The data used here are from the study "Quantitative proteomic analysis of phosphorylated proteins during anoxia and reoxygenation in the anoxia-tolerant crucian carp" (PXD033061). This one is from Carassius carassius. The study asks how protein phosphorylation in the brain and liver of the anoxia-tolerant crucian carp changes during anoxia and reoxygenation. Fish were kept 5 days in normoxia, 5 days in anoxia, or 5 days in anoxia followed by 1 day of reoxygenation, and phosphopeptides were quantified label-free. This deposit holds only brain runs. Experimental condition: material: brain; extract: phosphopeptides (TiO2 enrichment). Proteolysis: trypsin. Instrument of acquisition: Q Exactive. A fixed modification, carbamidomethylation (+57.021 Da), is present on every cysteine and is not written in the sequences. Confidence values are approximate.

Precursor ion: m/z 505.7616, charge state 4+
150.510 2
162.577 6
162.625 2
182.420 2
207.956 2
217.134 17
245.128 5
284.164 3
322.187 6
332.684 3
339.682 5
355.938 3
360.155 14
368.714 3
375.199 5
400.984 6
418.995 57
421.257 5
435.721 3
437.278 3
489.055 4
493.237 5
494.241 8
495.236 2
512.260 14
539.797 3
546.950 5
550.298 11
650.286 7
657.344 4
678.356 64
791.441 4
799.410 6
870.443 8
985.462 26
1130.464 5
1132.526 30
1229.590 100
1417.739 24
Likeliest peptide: IAHVEQIPFDASSLHNNK
Est. probability: 99%
PTMs: none; Formula: C89H138N26O28; Theoretical neutral mass: 2019.0174 Da; Precursor mass error: -0.0 ppm; Matched intensity: 69%; Bond coverage: 11 of 17; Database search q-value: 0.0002; Order not shown by the fragments: I1-H3, S12-L14, N16-K18
Peak labels:
internal PF-CO 217.13
internal PF 245.13
b3+ 322.19
b6++ 339.68
internal PFD 360.16
y3+ 375.20
b4+ 421.26
y8++ 435.72
y9++ 493.24
y4-NH3+ 495.24
y4+ 512.26
b5+ 550.30
b6+ 678.36
b7+ 791.44
y7+ 799.41
y8+ 870.44
y9+ 985.46
y10+ 1132.53
y11+ 1229.59